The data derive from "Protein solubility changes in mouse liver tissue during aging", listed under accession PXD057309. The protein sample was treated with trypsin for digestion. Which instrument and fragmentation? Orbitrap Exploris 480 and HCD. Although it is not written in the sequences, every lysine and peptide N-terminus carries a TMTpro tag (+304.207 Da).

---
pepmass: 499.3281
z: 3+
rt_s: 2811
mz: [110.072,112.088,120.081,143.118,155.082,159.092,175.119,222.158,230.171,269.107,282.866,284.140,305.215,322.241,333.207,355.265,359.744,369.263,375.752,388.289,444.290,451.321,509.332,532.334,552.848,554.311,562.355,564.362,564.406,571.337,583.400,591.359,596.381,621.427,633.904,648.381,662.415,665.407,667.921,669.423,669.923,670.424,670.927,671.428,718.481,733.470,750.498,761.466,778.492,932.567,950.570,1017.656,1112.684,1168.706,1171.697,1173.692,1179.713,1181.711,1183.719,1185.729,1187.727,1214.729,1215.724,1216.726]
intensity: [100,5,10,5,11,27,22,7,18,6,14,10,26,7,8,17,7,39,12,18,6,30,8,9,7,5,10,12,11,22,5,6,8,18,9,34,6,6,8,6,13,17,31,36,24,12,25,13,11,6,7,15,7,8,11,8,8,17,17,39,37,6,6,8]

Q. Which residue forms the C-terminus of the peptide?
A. Lysine (K)

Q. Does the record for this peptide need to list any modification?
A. No, nothing to report.

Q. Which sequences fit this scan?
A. RFGIPGLK (very high)

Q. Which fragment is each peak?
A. 451.321 is y1, 564.406 is y2, 621.427 is y3, 718.481 is y4, 359.744 is y4 2+, 665.407 is b3, 333.207 is b3 2+, 778.492 is b4, 932.567 is b6, 591.359 is b2-NH3, 648.381 is b3-NH3, 761.466 is b4-NH3, 750.498 is a4, 112.088 is imm(R-NH3), 120.081 is imm(F), 305.215 is cleaved tag

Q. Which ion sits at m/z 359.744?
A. Assignment for m/z 359.744: y4 2+, i.e. the last 4 residues (PGLK), charge 2+.

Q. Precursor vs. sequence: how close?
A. The theoretical value, m/z 499.3250, yields a relative error of +6.2 ppm.